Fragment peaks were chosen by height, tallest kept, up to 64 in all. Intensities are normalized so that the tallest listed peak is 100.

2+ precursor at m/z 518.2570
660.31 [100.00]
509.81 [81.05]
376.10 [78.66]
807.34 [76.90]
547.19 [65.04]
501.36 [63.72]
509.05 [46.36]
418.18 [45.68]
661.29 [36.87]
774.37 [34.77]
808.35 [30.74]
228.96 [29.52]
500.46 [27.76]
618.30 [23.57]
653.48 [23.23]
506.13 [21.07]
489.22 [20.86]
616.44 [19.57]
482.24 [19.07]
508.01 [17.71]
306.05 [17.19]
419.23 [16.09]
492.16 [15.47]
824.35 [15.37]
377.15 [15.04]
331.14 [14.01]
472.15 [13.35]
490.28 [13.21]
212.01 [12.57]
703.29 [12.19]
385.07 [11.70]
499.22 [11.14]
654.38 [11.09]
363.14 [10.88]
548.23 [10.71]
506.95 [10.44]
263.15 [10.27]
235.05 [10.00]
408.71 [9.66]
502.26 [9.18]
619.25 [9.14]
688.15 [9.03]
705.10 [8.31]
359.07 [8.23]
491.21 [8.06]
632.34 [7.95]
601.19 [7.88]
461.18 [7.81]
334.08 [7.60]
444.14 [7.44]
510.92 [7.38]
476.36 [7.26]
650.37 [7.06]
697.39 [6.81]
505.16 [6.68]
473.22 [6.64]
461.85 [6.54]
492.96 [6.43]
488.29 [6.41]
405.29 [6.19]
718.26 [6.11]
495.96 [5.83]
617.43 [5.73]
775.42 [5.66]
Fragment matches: 331.14 = y3, 418.18 = y4, 547.19 = y5, 660.31 = y6, 807.34 = y7, 228.96 = b2, 376.10 = b3, 489.22 = b4, 618.30 = b5, 212.01 = b2-NH3, 359.07 = b3-NH3, 472.15 = b4-NH3, 601.19 = b5-NH3, 688.15 = b6-NH3, 509.05 = parent-H2O 2+, 377.15 = b3 13C, 419.23 = y4 13C, 548.23 = y5 13C, 619.25 = b5 13C, 661.29 = y6 13C, 808.35 = y7 13C
Putative peptide: NNFIESPSK
Certainty: 0.99
Mods: none; Formula: C45H70N12O16; Monoisotopic mass: 1034.5033 Da; Matched intensity: 52%; Backbone bonds with an ion: 5 of 8; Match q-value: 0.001; From protein: Methylcytosine dioxygenase TET2 (TET2, Q6N021); Species: Homo sapiens; Measured neutral mass: 1034.499 Da; Residues whose order the peaks leave open: P7-K9

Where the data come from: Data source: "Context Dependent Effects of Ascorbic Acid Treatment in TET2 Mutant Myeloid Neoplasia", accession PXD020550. Origin (species): Homo sapiens. The sample was digested using trypsin. Measured on LTQ Orbitrap Elite (CID). The fragment scans are low resolution (about ±0.5 m/z).